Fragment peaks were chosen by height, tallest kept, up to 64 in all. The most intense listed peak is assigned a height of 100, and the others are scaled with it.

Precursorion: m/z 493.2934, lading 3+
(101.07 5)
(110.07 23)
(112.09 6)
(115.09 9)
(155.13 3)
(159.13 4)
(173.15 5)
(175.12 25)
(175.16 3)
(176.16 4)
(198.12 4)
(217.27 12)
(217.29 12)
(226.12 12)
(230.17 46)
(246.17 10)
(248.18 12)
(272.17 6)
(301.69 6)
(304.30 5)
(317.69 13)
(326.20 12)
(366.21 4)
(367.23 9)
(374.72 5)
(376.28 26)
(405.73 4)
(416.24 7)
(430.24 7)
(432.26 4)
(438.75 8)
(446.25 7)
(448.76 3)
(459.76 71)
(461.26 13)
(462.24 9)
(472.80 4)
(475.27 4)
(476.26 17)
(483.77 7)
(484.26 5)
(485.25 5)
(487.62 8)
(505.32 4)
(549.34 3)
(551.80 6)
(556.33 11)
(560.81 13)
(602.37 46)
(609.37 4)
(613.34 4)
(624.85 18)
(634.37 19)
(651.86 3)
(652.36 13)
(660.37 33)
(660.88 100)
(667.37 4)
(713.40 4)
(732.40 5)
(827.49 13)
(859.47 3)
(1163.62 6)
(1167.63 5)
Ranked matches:
1. (tmt)-HQRPQPEK(tmt) (confidence 0.99)
Monoisotopic mass: 1476.8567 Da | Precursor error: +1.1 ppm | Intensity explained: 37% | Backbone bonds with an ion: 6 of 7 | Protein: Pre-mRNA-splicing factor SLU7 (Slu7, Q80ZG5) | Protein positions: 84-91 | Neutral mass: 1476.858 Da | Order not fixed by the main ion series: Q2-R3
Fragment matches:
- y1, 376.28
- y2, 505.32
- y3, 602.37
- y3^2, 301.69
- y5, 827.49
- y7^2, 556.33
- b1, 367.23
- b3^2, 326.20
- b4^2, 374.72
- b5^2, 438.75
- b7^2, 551.80
- y4-NH3, 713.40
- y5-NH3^2, 405.73
- b3-NH3, 634.37
- b3-NH3^2, 317.69
- b4-NH3^2, 366.21
- b5-NH3, 859.47
- b5-NH3^2, 430.24
- parent-NH3^3, 487.62
- immonium Q, 101.07
- immonium H, 110.07
- immonium R-NH3, 112.09
- tag ion, 230.17

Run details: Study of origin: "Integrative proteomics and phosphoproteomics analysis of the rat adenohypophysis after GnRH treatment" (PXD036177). Organism of origin: Rattus norvegicus. The sample: material: adenohypophysis; multiplexed conditions: negative control and GnRH (gonadorelin) treated. Digestion enzyme: trypsin. Run on Q Exactive HF, fragmented with HCD.